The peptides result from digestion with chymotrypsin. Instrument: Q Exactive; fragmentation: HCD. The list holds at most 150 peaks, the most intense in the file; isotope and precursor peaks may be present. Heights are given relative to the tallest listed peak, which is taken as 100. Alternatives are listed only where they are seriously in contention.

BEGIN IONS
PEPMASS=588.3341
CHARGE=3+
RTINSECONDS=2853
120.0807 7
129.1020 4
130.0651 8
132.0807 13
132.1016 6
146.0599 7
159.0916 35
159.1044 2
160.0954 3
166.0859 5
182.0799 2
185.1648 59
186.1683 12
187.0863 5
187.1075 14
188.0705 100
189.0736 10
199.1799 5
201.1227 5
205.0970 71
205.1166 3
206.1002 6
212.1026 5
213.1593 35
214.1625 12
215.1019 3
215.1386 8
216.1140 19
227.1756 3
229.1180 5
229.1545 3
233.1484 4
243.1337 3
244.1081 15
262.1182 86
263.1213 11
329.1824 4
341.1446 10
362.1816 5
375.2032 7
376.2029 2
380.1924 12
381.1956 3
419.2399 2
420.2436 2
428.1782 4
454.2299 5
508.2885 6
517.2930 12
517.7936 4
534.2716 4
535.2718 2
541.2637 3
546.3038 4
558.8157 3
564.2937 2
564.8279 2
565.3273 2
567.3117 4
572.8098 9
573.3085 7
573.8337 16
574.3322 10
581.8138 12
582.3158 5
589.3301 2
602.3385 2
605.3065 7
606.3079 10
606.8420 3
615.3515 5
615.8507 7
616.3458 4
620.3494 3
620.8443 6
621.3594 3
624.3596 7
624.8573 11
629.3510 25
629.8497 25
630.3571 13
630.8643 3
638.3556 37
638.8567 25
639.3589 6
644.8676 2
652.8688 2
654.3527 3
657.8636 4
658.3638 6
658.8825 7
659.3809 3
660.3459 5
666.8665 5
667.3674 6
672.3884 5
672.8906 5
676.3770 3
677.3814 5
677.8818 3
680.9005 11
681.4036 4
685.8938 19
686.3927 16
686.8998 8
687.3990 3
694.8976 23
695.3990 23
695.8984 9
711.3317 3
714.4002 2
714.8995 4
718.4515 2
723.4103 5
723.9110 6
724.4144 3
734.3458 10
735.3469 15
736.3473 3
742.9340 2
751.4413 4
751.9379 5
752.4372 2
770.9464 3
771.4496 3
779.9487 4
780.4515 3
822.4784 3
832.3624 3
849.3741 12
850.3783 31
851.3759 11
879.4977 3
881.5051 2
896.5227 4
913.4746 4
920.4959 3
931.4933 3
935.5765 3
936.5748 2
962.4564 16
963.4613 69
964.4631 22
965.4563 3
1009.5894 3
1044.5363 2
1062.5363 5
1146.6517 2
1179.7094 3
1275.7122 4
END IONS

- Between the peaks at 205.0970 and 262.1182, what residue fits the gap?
  The interval measures 57.0212 and matches glycine (G), residue mass 57.0215.

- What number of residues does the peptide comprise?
  The peptide is 15 residues long.

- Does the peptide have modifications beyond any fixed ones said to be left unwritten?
  Modifications to report: none.

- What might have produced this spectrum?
  ELHKKVSPNELILGW, 99%

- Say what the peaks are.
  159.0916,imm(W)
160.0954,imm(W) isotope
187.0863,y1-H2O
205.0970,y1
206.1002,y1 isotope
215.1386,a2
243.1337,b2
244.1081,y2-H2O
262.1182,y2
263.1213,y2 isotope
341.1446,internal PNE
362.1816,b3-H2O
375.2032,y3
376.2029,y3 isotope
380.1924,b3
381.1956,b3 isotope
428.1782,internal SPNE
454.2299,internal PNEL
508.2885,b4
517.2930,b9²⁺
517.7936,b9²⁺ isotope
567.3117,internal PNELI
572.8098,b10-H2O²⁺
573.3085,b10-H2O²⁺ isotope
581.8138,b10²⁺
582.3158,b10²⁺ isotope
629.3510,b11-H2O²⁺
629.8497,b11-H2O²⁺ isotope
630.3571,b11-H2O²⁺ 2nd isotope
630.8643,b11-H2O²⁺ 3rd isotope
638.3556,b11²⁺
638.8567,b11²⁺ isotope
639.3589,b11²⁺ 2nd isotope
685.8938,b12-H2O²⁺
686.3927,b12-H2O²⁺ isotope
686.8998,b12-H2O²⁺ 2nd isotope
687.3990,b12-H2O²⁺ 3rd isotope
694.8976,b12²⁺
695.3990,b12²⁺ isotope
695.8984,b12²⁺ 2nd isotope
751.4413,b13²⁺
751.9379,b13²⁺ isotope
752.4372,b13²⁺ 2nd isotope
770.9464,b14-H2O²⁺
771.4496,b14-H2O²⁺ isotope
779.9487,b14²⁺
780.4515,b14²⁺ isotope
822.4784,b7
1275.7122,b11
Likely interfering peptide: LVLDEADRML (2+, m/z 587.81): y1 132.1016, b2 213.1593, y3 419.2399, y4 534.2716, y5 605.3065, y6 734.3458, y7 849.3741, y8 962.4564